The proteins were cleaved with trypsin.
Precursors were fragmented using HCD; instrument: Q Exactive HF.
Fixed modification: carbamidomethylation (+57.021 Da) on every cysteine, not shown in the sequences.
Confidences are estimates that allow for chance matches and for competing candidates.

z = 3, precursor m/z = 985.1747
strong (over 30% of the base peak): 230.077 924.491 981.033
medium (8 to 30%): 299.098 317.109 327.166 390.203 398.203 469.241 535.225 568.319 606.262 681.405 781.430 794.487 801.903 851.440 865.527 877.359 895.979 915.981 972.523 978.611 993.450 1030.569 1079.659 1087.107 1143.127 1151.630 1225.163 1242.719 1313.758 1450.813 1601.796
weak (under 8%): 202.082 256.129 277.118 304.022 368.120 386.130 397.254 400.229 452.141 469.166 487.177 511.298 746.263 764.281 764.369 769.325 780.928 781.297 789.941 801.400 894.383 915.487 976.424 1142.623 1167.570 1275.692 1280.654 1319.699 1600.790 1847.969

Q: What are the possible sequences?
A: DNSSTFELVLGPDQHAYTLALLGNHLK
Est. probability: 99%
Other contenders: none in contention

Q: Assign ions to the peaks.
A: 202.082 a2+, 230.077 b2+, 277.118 int. FE, 299.098 b3-H2O+, 317.109 b3+, 386.130 b4-H2O+, 390.203 int. FEL, 397.254 y3+, 487.177 b5-H2O+, 511.298 y4+, 568.319 y5+, 681.405 y6+, 780.928 y14-H2O++, 781.297 b7+, 781.430 y14-NH3++, 789.941 y14++, 794.487 y7+, 865.527 y8+, 877.359 b8-NH3+, 894.383 b8+, 895.979 y16++, 915.487 y17-H2O++, 915.981 y17-NH3++, 924.491 y17++, 972.523 y18-NH3++, 976.424 b9-NH3+, 978.611 y9+, 981.033 y18++, 993.450 b9+, 1030.569 y19++, 1079.659 y10+, 1087.107 y20++, 1142.623 y21-H2O++, 1143.127 y21-NH3++, 1151.630 y21++, 1225.163 y22++, 1242.719 y11+, 1275.692 y23++, 1313.758 y12+, 1450.813 y13+, 1847.969 y17+